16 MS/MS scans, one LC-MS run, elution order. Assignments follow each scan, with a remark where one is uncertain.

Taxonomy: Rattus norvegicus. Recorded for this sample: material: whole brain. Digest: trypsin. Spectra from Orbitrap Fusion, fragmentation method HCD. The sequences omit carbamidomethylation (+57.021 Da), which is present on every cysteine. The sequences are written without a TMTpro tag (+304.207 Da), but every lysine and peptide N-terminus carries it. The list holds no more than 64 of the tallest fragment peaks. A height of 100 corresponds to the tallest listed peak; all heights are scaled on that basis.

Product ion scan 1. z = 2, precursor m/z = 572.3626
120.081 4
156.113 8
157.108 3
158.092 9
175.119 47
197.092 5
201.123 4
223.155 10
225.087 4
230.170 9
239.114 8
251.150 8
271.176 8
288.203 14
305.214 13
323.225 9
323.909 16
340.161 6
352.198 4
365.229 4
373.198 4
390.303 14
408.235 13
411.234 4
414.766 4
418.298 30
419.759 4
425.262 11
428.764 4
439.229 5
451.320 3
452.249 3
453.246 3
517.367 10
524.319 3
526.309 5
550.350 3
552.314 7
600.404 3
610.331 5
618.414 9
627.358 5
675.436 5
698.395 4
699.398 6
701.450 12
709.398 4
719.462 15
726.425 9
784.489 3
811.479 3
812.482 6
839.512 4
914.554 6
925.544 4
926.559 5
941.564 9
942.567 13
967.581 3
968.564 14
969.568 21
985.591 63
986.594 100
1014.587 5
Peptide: IVTTHIR
Est. probability: 90%
Modifications: only the fixed ones; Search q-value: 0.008; Protein: Dynamin-1 (Dnm1, P21575); Organism: Rattus norvegicus
Ions assigned: 157.108 (y1-H2O) | 158.092 (y1-NH3) | 175.119 (y1) | 271.176 (y2-NH3) | 288.203 (y2) | 305.214 (cleaved tag) | 340.161 (int TTH) | 352.198 (int THI) | 390.303 (a1) | 408.235 (y3-NH3) | 418.298 (b1) | 419.759 (b5-H2O²⁺) | 425.262 (y3) | 428.764 (b5²⁺) | 439.229 (int VTTH) | 453.246 (int TTHI) | 517.367 (b2) | 526.309 (y4) | 600.404 (b3-H2O) | 610.331 (y5-NH3) | 618.414 (b3) | 627.358 (y5) | 701.450 (b4-H2O) | 709.398 (y6-NH3) | 719.462 (b4) | 726.425 (y6)

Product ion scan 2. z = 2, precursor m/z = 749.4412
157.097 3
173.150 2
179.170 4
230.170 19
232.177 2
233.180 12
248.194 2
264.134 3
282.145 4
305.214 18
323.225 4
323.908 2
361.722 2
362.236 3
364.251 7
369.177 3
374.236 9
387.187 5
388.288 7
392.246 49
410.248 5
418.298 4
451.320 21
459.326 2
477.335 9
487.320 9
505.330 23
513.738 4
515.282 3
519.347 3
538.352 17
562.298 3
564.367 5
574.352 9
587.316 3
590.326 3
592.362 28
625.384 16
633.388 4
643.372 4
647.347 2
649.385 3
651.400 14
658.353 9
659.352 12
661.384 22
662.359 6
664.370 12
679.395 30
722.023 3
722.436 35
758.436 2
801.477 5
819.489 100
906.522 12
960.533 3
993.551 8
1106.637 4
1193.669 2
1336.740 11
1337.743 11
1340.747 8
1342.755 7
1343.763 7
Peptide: SLSSPPSSK
Est. probability: 99%
Modifications: only the fixed ones; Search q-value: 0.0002; Protein: Nuclear factor 1 (Nfib, A0ABK0M4W7); Organism: Rattus norvegicus
Ions assigned: 264.134 (int SPP-H2O) | 282.145 (int SPP) | 305.214 (cleaved tag) | 361.722 (y4²⁺) | 364.251 (a1) | 369.177 (int SSPP) | 392.246 (b1) | 410.248 (y5²⁺) | 451.320 (y1) | 477.335 (a2) | 487.320 (b2-H2O) | 505.330 (b2) | 538.352 (y2) | 564.367 (a3) | 574.352 (b3-H2O) | 592.362 (b3) | 625.384 (y3) | 651.400 (a4) | 661.384 (b4-H2O) | 679.395 (b4) | 722.436 (y4) | 758.436 (b5-H2O) | 801.477 (y5-H2O) | 819.489 (y5) | 906.522 (y6) | 960.533 (b7) | 993.551 (y7) | 1106.637 (y8)

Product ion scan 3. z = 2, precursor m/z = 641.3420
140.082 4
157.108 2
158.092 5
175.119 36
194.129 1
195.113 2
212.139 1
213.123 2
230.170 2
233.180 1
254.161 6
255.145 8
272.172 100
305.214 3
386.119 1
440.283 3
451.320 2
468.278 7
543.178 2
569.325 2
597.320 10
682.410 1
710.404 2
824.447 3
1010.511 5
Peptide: YEINADPR
Est. probability: 90%
Modifications: only the fixed ones; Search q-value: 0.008; Protein: Trophoblast glycoprotein (Tpbg, Q5PQV5); Organism: Rattus norvegicus
Ions assigned: 157.108 (y1-H2O) | 158.092 (y1-NH3) | 175.119 (y1) | 254.161 (y2-H2O) | 255.145 (y2-NH3) | 272.172 (y2) | 305.214 (cleaved tag) | 440.283 (a1) | 468.278 (b1) | 569.325 (a2) | 597.320 (b2) | 682.410 (a3) | 710.404 (b3) | 824.447 (b4) | 1010.511 (b6)

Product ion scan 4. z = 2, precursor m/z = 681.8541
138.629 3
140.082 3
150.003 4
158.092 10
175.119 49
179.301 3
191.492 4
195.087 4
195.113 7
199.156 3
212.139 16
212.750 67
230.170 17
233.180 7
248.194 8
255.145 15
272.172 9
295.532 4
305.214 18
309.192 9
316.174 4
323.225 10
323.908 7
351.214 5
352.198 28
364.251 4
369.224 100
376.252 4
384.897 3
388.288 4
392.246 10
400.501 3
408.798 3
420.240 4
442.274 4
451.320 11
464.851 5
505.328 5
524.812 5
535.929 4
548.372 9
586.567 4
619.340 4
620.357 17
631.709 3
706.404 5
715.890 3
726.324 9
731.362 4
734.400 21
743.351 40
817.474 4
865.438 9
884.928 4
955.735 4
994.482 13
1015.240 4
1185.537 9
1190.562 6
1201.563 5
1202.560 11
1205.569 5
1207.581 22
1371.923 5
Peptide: SLDNMEPPR
Est. probability: 99%
Modifications: only the fixed ones; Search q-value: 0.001; Protein: non-specific serine/threonine protein kinase (Araf, A6JZR2); Organism: Rattus norvegicus
Ions assigned: 158.092 (y1-NH3) | 175.119 (y1) | 195.113 (int PP) | 255.145 (y2-NH3) | 272.172 (y2) | 305.214 (cleaved tag) | 351.214 (y3-H2O) | 352.198 (y3-NH3) | 364.251 (a1) | 369.224 (y3) | 392.246 (b1) | 505.328 (b2) | 620.357 (b3) | 706.404 (a4) | 726.324 (y6-NH3) | 734.400 (b4) | 743.351 (y6) | 865.438 (b5) | 994.482 (b6)

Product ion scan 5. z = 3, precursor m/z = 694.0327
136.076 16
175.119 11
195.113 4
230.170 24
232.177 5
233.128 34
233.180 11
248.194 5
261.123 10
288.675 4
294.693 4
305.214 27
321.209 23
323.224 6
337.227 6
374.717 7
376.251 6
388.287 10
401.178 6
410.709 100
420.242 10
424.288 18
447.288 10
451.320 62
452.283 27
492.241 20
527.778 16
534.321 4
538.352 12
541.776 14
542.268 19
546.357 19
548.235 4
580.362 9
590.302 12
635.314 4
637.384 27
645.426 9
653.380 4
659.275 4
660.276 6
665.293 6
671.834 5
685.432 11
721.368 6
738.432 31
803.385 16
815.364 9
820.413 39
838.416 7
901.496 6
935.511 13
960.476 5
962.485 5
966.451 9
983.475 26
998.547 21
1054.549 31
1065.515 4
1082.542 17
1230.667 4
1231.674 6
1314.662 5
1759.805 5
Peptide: DREDYVPYTGEK
Est. probability: 99%
Modifications: only the fixed ones; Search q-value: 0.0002; Protein: Tropomodulin 3 (Tmod3, F7F0R0); Organism: Rattus norvegicus
Ions assigned: 136.076 (immonium Y) | 233.128 (int PY-CO) | 261.123 (int PY) | 288.675 (b2²⁺) | 305.214 (cleaved tag) | 401.178 (int RED) | 410.709 (b4²⁺) | 420.242 (b1) | 451.320 (y1) | 492.241 (b5²⁺) | 541.776 (b6²⁺) | 548.235 (int PYTGE) | 580.362 (y2) | 590.302 (b7²⁺) | 637.384 (y3) | 671.834 (b8²⁺) | 738.432 (y4) | 803.385 (b4-NH3) | 820.413 (b4) | 901.496 (y5) | 966.451 (b5-NH3) | 983.475 (b5) | 998.547 (y6) | 1054.549 (a6) | 1065.515 (b6-NH3) | 1082.542 (b6)

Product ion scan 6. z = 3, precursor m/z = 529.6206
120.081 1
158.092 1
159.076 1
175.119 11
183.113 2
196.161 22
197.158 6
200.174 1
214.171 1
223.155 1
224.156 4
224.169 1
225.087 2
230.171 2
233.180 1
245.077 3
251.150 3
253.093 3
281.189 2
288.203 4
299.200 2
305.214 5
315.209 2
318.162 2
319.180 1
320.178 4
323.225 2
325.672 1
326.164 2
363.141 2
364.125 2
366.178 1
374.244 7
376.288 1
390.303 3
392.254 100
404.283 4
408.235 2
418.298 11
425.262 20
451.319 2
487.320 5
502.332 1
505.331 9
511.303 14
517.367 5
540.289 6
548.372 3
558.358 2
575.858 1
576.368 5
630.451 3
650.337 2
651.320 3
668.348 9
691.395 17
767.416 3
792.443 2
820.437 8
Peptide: LSADEVQDHLR
Est. probability: 99%
Modifications: only the fixed ones; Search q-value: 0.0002; Protein: Ketimine reductase mu-crystallin (Crym, Q9QYU4); Organism: Rattus norvegicus
Ions assigned: 158.092 (y1-NH3) | 175.119 (y1) | 288.203 (y2) | 305.214 (cleaved tag) | 325.672 (y5-H2O²⁺) | 326.164 (y5-NH3²⁺) | 366.178 (int DHL) | 390.303 (a1) | 408.235 (y3-NH3) | 418.298 (b1) | 425.262 (y3) | 487.320 (b2-H2O) | 505.331 (b2) | 540.289 (y4) | 548.372 (a3) | 558.358 (b3-H2O) | 576.368 (b3) | 651.320 (y5-NH3) | 668.348 (y5) | 691.395 (b4) | 767.416 (y6) | 792.443 (a5) | 820.437 (b5)

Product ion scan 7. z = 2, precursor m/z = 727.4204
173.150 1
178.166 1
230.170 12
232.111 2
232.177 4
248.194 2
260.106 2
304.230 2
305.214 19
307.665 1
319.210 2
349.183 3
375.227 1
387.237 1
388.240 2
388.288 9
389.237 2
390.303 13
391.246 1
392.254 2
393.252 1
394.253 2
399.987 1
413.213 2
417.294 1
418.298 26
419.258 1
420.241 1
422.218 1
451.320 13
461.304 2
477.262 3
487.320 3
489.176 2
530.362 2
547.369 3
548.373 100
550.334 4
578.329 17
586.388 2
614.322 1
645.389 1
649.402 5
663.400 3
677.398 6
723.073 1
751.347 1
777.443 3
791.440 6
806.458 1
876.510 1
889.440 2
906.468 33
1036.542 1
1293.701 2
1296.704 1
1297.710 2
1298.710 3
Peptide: LCVNDPK
Est. probability: 99%
Modifications: only the fixed ones; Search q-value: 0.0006; Protein: Plexin-A1 (Plxna1, A0A8I6AGW9); Organism: Rattus norvegicus
Ions assigned: 232.111 (int CV-CO) | 260.106 (int CV) | 305.214 (cleaved tag) | 390.303 (a1) | 418.298 (b1) | 451.320 (y1) | 489.176 (int CVND) | 530.362 (y2-H2O) | 548.373 (y2) | 550.334 (a2) | 578.329 (b2) | 645.389 (y3-H2O) | 649.402 (a3) | 663.400 (y3) | 677.398 (b3) | 777.443 (y4) | 791.440 (b4) | 876.510 (y5) | 889.440 (b5-NH3) | 906.468 (b5) | 1036.542 (y6)

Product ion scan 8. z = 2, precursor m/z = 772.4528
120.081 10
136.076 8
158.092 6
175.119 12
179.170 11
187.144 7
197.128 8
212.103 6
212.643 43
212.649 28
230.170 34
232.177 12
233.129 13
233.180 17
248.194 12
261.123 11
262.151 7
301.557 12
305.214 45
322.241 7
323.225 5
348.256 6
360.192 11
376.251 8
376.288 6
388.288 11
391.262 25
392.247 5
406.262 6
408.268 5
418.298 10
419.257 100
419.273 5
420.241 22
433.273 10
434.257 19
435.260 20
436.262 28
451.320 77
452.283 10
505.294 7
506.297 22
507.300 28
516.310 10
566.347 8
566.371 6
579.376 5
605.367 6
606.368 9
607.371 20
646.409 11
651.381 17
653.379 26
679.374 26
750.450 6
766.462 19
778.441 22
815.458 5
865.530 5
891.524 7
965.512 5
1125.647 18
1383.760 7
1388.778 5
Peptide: NPYVLSDK
Est. probability: 99%
Modifications: only the fixed ones; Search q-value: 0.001; Protein: Leucyl-cystinyl aminopeptidase (Lnpep, P97629); Organism: Rattus norvegicus
Ions assigned: 136.076 (immonium Y) | 233.129 (int PY-CO) | 261.123 (int PY) | 305.214 (cleaved tag) | 360.192 (int PYV) | 391.262 (a1) | 419.257 (b1) | 433.273 (y5²⁺) | 451.320 (y1) | 516.310 (b2) | 566.347 (y2) | 651.381 (a3) | 653.379 (y3) | 679.374 (b3) | 750.450 (a4) | 766.462 (y4) | 778.441 (b4) | 865.530 (y5) | 891.524 (b5) | 1125.647 (y7)

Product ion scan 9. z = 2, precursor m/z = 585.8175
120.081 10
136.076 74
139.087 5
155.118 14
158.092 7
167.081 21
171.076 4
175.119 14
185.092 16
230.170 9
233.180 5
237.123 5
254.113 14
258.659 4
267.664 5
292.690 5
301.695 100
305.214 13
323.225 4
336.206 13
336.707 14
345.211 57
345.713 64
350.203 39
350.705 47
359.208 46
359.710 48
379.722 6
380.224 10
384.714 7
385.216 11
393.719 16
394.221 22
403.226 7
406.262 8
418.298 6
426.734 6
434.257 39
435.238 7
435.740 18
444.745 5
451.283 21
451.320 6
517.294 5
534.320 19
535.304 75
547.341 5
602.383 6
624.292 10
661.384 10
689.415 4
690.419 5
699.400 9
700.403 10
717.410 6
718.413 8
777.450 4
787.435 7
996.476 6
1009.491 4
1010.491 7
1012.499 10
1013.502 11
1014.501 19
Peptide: LENMGFR
Est. probability: 35%
Ions assigned: 120.081 (immonium F) | 158.092 (y1-NH3) | 175.119 (y1) | 305.214 (cleaved tag) | 418.298 (b1) | 547.341 (b2) | 624.292 (y5) | 661.384 (b3)

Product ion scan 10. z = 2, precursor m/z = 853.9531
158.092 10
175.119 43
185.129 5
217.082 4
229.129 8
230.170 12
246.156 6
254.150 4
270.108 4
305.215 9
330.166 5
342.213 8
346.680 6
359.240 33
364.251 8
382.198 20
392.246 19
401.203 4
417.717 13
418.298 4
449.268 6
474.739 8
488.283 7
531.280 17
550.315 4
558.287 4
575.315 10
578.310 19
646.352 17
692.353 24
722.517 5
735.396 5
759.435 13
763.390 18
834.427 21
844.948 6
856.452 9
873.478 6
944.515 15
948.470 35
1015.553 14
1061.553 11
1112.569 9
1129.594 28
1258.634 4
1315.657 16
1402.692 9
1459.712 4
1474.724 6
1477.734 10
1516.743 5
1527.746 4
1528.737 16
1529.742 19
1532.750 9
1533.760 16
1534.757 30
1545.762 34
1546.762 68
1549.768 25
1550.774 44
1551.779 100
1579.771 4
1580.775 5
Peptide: SGENAANIASELAR
Est. probability: 99%
Modifications: only the fixed ones; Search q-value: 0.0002; Protein: Adhesion G protein-coupled receptor L1 (Adgrl1, O88917); Organism: Rattus norvegicus
Ions assigned: 158.092 (y1-NH3) | 175.119 (y1) | 185.129 (int IA) | 217.082 (int SE) | 229.129 (y2-NH3) | 246.156 (y2) | 305.215 (cleaved tag) | 330.166 (int SEL) | 342.213 (y3-NH3) | 359.240 (y3) | 364.251 (a1) | 392.246 (b1) | 401.203 (int IASE) | 449.268 (b2) | 488.283 (y4) | 550.315 (a3) | 558.287 (y5-NH3) | 575.315 (y5) | 578.310 (b3) | 646.352 (y6) | 692.353 (b4) | 735.396 (a5) | 759.435 (y7) | 763.390 (b5) | 834.427 (b6) | 844.948 (precursor-H2O²⁺) | 856.452 (y8-NH3) | 873.478 (y8) | 944.515 (y9) | 948.470 (b7) | 1015.553 (y10) | 1061.553 (b8) | 1112.569 (y11-NH3) | 1129.594 (y11) | 1258.634 (y12) | 1315.657 (y13)

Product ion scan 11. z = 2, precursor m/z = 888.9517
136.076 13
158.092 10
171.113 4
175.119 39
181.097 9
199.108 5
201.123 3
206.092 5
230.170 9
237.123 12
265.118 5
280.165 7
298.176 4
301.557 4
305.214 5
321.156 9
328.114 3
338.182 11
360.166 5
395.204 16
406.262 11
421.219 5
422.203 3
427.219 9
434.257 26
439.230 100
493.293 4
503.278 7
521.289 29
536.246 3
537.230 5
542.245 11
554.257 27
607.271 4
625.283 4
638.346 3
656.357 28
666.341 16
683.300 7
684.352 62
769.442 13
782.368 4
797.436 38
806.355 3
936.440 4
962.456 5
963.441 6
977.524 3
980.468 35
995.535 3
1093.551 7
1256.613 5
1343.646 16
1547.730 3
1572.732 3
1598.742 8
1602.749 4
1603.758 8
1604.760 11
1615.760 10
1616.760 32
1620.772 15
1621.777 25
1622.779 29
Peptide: ESYIPTVEDTYR
Est. probability: 99%
Modifications: only the fixed ones; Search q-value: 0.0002
Ions assigned: 136.076 (immonium Y) | 158.092 (y1-NH3) | 171.113 (int PT-CO) | 175.119 (y1) | 181.097 (int PT-H2O) | 199.108 (int PT) | 201.123 (int TV) | 237.123 (int TY-CO) | 265.118 (int TY) | 280.165 (int PTV-H2O) | 298.176 (int PTV) | 305.214 (cleaved tag) | 321.156 (y2-NH3) | 338.182 (y2) | 406.262 (a1) | 421.219 (y3-H2O) | 422.203 (y3-NH3) | 427.219 (int PTVE) | 434.257 (b1) | 439.230 (y3) | 493.293 (a2) | 503.278 (b2-H2O) | 521.289 (b2) | 536.246 (y4-H2O) | 537.230 (y4-NH3) | 542.245 (int PTVED) | 554.257 (y4) | 656.357 (a3) | 666.341 (b3-H2O) | 683.300 (y5) | 684.352 (b3) | 769.442 (a4) | 782.368 (y6) | 797.436 (b4) | 962.456 (y8-H2O) | 963.441 (y8-NH3) | 977.524 (b6-H2O) | 980.468 (y8) | 995.535 (b6) | 1093.551 (y9) | 1256.613 (y10) | 1343.646 (y11)

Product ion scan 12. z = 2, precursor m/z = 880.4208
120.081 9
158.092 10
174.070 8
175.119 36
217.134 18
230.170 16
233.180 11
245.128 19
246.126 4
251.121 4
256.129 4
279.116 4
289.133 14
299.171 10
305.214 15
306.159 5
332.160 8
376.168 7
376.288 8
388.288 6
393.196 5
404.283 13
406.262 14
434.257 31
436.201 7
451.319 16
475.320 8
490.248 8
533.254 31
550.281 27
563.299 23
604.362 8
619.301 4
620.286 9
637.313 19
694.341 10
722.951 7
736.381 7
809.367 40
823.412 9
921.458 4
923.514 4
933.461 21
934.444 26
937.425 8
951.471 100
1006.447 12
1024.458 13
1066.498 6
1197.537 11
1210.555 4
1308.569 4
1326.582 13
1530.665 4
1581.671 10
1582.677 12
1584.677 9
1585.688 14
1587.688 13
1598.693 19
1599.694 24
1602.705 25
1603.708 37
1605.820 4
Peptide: EEMDQSVSPFMR
Est. probability: 99%
Modifications: only the fixed ones; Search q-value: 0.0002; Protein: Sulfotransferase 1 family member D1 (Sult1d1, G3V9R3); Organism: Rattus norvegicus
Ions assigned: 120.081 (immonium F) | 158.092 (y1-NH3) | 175.119 (y1) | 217.134 (int PF-CO) | 245.128 (int PF) | 251.121 (int FM-CO) | 279.116 (int FM) | 289.133 (y2-NH3) | 305.214 (cleaved tag) | 306.159 (y2) | 332.160 (int SPF) | 376.168 (int PFM) | 406.262 (a1) | 434.257 (b1) | 436.201 (y3-NH3) | 533.254 (y4-NH3) | 550.281 (y4) | 563.299 (b2) | 619.301 (y5-H2O) | 620.286 (y5-NH3) | 637.313 (y5) | 694.341 (b3) | 736.381 (y6) | 809.367 (b4) | 823.412 (y7) | 933.461 (y8-H2O) | 934.444 (y8-NH3) | 937.425 (b5) | 951.471 (y8) | 1006.447 (b6-H2O) | 1024.458 (b6) | 1066.498 (y9) | 1197.537 (y10) | 1210.555 (b8) | 1308.569 (y11-H2O) | 1326.582 (y11)

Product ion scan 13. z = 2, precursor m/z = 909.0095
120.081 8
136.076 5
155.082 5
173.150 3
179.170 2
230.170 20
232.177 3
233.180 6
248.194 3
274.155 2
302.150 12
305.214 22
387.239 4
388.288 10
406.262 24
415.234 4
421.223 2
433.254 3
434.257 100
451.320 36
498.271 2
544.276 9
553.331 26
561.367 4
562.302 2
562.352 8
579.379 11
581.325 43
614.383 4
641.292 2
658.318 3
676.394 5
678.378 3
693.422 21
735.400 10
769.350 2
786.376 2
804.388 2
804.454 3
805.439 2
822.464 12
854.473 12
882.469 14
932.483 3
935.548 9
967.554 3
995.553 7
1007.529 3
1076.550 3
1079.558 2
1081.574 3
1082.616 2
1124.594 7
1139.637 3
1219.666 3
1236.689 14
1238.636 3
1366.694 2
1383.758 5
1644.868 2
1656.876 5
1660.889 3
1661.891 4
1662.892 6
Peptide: EFPGFLENQK
Est. probability: 99%
Modifications: only the fixed ones; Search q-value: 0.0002; Protein: Protein S100-A10 (S100a10, P05943); Organism: Rattus norvegicus
Ions assigned: 120.081 (immonium F) | 155.082 (int PG) | 302.150 (int FPG) | 305.214 (cleaved tag) | 406.262 (a1) | 415.234 (int PGFL) | 434.257 (b1) | 451.320 (y1) | 544.276 (int PGFLE) | 553.331 (a2) | 561.367 (y2-H2O) | 562.352 (y2-NH3) | 579.379 (y2) | 581.325 (b2) | 658.318 (int PGFLEN) | 676.394 (y3-NH3) | 678.378 (b3) | 693.422 (y3) | 735.400 (b4) | 804.454 (y4-H2O) | 805.439 (y4-NH3) | 822.464 (y4) | 854.473 (a5) | 882.469 (b5) | 935.548 (y5) | 967.554 (a6) | 995.553 (b6) | 1082.616 (y6) | 1124.594 (b7) | 1139.637 (y7) | 1219.666 (y8-NH3) | 1236.689 (y8) | 1238.636 (b8) | 1366.694 (b9) | 1383.758 (y9)

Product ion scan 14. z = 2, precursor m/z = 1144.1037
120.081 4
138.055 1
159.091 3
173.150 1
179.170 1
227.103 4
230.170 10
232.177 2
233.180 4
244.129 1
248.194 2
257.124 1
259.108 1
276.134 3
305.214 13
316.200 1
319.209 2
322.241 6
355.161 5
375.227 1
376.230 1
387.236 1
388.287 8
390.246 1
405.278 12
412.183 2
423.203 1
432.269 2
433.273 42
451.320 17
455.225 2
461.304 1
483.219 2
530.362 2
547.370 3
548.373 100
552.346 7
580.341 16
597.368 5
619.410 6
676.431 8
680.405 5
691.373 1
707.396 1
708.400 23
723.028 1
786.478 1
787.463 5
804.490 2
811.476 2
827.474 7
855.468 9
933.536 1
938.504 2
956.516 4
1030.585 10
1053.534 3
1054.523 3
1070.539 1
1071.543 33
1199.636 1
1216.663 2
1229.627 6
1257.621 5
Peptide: QFQFTDWPEQGAPK
Est. probability: 99%
Modifications: only the fixed ones; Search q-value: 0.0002
Ions assigned: 120.081 (immonium F) | 159.091 (immonium W) | 227.103 (int PE) | 257.124 (int QGA) | 276.134 (int FQ) | 305.214 (cleaved tag) | 355.161 (int PEQ) | 405.278 (a1) | 412.183 (int PEQG) | 423.203 (int FQF) | 433.273 (b1) | 451.320 (y1) | 483.219 (int PEQGA) | 530.362 (y2-H2O) | 548.373 (y2) | 552.346 (a2) | 580.341 (b2) | 619.410 (y3) | 676.431 (y4) | 680.405 (a3) | 691.373 (b3-NH3) | 708.400 (b3) | 787.463 (y5-NH3) | 804.490 (y5) | 827.474 (a4) | 855.468 (b4) | 933.536 (y6) | 938.504 (b5-H2O) | 956.516 (b5) | 1030.585 (y7) | 1053.534 (b6-H2O) | 1054.523 (b6-NH3) | 1071.543 (b6) | 1199.636 (y8-NH3) | 1216.663 (y8) | 1229.627 (a7) | 1257.621 (b7)

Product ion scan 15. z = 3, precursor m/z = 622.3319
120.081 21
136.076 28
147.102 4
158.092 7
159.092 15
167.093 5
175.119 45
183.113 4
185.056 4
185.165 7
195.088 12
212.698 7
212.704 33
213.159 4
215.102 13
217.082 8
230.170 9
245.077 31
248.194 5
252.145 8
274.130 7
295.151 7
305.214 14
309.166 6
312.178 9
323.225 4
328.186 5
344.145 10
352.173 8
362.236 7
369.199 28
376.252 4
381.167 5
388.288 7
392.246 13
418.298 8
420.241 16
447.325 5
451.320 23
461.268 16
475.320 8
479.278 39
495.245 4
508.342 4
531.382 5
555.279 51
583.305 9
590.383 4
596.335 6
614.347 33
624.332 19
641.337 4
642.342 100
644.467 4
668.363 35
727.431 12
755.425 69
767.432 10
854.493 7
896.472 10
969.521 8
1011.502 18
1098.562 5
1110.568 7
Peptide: SSYLVDEVLWGHR
Est. probability: 99%
Modifications: only the fixed ones; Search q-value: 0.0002; Protein: G protein-activated inward rectifier potassium channel 3 (Kcnj9, Q63511); Organism: Rattus norvegicus
Ions assigned: 136.076 (immonium Y) | 158.092 (y1-NH3) | 159.092 (immonium W) | 167.093 (int GH-CO) | 175.119 (y1) | 185.165 (int LV-CO) | 195.088 (int GH) | 213.159 (int LV) | 215.102 (int VD) | 217.082 (int DE-CO) | 245.077 (int DE) | 295.151 (y2-NH3) | 305.214 (cleaved tag) | 312.178 (y2) | 328.186 (int LVD) | 344.145 (int VDE) | 352.173 (y3-NH3) | 369.199 (y3) | 381.167 (int WGH) | 392.246 (b1) | 461.268 (b2-H2O) | 479.278 (b2) | 555.279 (y4) | 614.347 (a3) | 624.332 (b3-H2O) | 642.342 (b3) | 668.363 (y5) | 727.431 (a4) | 755.425 (b4) | 767.432 (y6) | 854.493 (b5) | 896.472 (y7) | 969.521 (b6) | 1011.502 (y8) | 1098.562 (b7) | 1110.568 (y9)

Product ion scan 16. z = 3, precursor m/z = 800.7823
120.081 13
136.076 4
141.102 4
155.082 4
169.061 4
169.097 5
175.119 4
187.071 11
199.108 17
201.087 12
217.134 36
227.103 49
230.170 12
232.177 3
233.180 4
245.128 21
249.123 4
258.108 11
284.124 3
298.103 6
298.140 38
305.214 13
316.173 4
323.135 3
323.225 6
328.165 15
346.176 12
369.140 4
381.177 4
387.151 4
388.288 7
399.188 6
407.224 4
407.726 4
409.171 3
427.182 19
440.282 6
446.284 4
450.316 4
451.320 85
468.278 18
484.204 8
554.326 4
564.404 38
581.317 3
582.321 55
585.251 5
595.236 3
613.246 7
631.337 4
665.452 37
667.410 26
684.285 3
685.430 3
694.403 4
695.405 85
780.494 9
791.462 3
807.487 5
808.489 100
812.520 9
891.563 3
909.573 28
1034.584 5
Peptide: YNILPEAEGEAPFTLK
Est. probability: 99%
Modifications: only the fixed ones; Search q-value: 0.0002
Ions assigned: 120.081 (immonium F) | 136.076 (immonium Y) | 141.102 (int AP-CO) | 169.061 (int EG-H2O) | 169.097 (int AP) | 187.071 (int EG) | 199.108 (int PE-CO) | 201.087 (int EA) | 217.134 (int PF-CO) | 227.103 (int PE) | 245.128 (int PF) | 249.123 (int FT) | 258.108 (int AEG) | 298.140 (int PEA) | 305.214 (cleaved tag) | 328.165 (int PFT-H2O) | 346.176 (int PFT) | 387.151 (int EAEG) | 427.182 (int PEAE) | 440.282 (a1) | 446.284 (y5-H2O²⁺) | 451.320 (y1) | 468.278 (b1) | 484.204 (int PEAEG) | 554.326 (a2) | 564.404 (y2) | 582.321 (b2) | 613.246 (int PEAEGE) | 665.452 (y3) | 667.410 (a3) | 695.405 (b3) | 780.494 (a4) | 791.462 (b4-NH3) | 808.489 (b4) | 812.520 (y4) | 891.563 (y5-H2O) | 909.573 (y5) | 1034.584 (b6)